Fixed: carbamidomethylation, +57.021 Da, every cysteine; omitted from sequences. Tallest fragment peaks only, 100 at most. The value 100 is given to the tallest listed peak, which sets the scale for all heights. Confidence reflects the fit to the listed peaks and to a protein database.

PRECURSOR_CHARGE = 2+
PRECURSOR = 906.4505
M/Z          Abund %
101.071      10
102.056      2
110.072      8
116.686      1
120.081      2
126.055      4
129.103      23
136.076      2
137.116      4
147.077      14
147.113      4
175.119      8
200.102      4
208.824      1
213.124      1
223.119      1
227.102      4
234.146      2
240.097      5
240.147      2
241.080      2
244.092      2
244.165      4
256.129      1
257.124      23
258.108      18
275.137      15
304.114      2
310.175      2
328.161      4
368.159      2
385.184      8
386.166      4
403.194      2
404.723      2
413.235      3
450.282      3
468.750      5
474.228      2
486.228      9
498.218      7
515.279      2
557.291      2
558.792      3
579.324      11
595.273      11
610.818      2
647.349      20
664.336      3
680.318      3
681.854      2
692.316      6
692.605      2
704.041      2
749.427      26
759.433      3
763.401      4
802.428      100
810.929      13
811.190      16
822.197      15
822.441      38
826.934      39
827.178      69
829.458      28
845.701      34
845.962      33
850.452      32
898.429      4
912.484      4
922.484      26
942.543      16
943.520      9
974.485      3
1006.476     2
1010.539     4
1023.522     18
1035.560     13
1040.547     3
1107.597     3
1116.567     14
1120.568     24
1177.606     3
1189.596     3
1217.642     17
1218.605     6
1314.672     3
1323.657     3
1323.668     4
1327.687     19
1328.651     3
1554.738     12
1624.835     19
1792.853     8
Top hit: SSEPPPPPPPQQVAQQQ - 0.90
Formula: C79H122N22O27
Theoretical neutral mass: 1810.8850 Da
Explained intensity: 19%
Bonds covered: 9 of 16
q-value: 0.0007
Stretches of unproven order: S1-E3, P9-V13
Assignments: y(10) (1120.568), y(2)-H2O (257.124), y(9) (1023.522), y(2)-NH3 (258.108), y(11) (1217.642), y(2) (275.137), y(1) (147.077), b(6) (595.273), Q immonium (101.071), y(3)-H2O (385.184), b(5) (498.218), b(7) (692.316), y(3)-NH3 (386.166), y(12) (1314.672), y(9)-NH3 (1006.476), y(4) (474.228), E immonium (102.056), y(3) (403.194), b(3) (304.114)

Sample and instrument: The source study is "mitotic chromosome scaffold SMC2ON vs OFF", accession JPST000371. Sample organism: Gallus gallus. The study compares the protein composition of mitotic chromosome scaffolds from chicken cells with the condensin subunit SMC2 switched on or off. It uses SILAC labelling so that both conditions are mixed and quantified within the same runs. Digestion: trypsin. Source instrument: LTQ Orbitrap Velos.